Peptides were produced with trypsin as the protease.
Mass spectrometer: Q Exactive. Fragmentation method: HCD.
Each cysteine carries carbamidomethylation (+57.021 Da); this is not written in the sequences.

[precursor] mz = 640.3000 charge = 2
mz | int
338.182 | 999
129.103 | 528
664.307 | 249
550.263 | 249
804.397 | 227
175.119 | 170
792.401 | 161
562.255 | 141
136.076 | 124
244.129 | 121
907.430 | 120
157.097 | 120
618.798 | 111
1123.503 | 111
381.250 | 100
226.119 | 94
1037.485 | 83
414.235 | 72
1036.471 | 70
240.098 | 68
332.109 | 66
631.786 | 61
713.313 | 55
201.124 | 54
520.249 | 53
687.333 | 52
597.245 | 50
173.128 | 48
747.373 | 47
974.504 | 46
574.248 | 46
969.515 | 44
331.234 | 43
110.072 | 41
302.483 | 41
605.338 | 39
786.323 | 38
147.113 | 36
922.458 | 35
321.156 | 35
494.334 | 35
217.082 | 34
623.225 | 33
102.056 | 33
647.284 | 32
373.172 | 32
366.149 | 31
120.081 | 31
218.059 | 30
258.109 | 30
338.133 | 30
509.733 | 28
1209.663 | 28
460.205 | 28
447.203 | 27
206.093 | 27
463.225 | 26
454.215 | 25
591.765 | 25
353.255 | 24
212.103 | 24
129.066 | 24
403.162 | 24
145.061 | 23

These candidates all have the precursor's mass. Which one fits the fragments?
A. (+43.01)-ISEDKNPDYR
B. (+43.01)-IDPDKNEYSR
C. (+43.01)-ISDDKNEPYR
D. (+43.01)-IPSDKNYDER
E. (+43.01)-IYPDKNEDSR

A, sequence (+43.01)-ISEDKNPDYR.

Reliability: 85%
Fragment matches: 338.182 y2, 129.103 a1, 664.307 y5, 550.263 y4, 175.119 y1, 792.401 y6, 562.255 y9^2+, 136.076 immonium Y, 244.129 b2, 907.430 y7, 157.097 b1, 1123.503 y9, 226.119 b2-H2O, 1036.471 y8, 332.109 int SED, 631.786 precursor-NH3^2+, 713.313 b6-NH3, 321.156 y2-NH3, 217.082 int SE, 102.056 immonium E, 647.284 y5-NH3, 373.172 b3, 509.733 y8-H2O^2+, 460.205 int SEDK, 454.215 y7^2+, 212.103 int NP